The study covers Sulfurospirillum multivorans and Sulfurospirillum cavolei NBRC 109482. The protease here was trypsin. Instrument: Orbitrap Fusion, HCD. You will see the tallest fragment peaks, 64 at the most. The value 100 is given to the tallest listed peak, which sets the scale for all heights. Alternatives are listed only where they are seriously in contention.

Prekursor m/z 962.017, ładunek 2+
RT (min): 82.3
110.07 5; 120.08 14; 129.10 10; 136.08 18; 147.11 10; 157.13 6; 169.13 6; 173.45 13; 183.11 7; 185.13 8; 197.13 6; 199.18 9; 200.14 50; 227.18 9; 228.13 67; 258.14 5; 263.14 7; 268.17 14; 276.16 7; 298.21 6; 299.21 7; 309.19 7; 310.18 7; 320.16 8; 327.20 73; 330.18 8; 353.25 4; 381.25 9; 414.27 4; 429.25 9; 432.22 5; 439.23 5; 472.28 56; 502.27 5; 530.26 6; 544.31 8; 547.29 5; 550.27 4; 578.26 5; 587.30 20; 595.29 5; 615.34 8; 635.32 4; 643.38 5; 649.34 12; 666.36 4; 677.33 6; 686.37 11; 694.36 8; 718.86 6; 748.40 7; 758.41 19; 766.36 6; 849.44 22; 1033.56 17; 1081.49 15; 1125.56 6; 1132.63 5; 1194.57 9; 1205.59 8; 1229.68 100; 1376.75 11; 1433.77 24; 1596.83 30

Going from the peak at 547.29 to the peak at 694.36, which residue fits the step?
For a gap of 147.07, the match is phenylalanine (F), with residue mass 147.07.

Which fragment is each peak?
1229.68 [y11]; 327.20 [b3]; 228.13 [b2]; 472.28 [y4]; 200.14 [a2]; 1596.83 [y14]; 1433.77 [y13]; 849.44 [y7]; 587.30 [y5]; 136.08 [immonium Y]; 1033.56 [y9]; 268.17 [int PVA]; 120.08 [immonium F]; 1376.75 [y12]; 686.37 [y6]; 129.10 [y1-H2O]; 147.11 [y1]; 381.25 [int PVAL]; 320.16 [int VYG]; 615.34 [y11^2]; 544.31 [int PVALY]; 185.13 [int AL]; 694.36 [b6]; 276.16 [y2]; 299.21 [a3]; 309.19 [b3-H2O]; 263.14 [int VY]; 310.18 [b3-NH3]; 197.13 [int PV]; 157.13 [int AL-CO]; 677.33 [b6-NH3]; 169.13 [int PV-CO]; 530.26 [b5-NH3]; 643.38 [int PVALYV]; 258.14 [y2-H2O]; 547.29 [b5]; 1132.63 [y10]; 666.36 [a6]

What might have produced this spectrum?
NLVYGFPVALYVDPVEK (firm, 99%)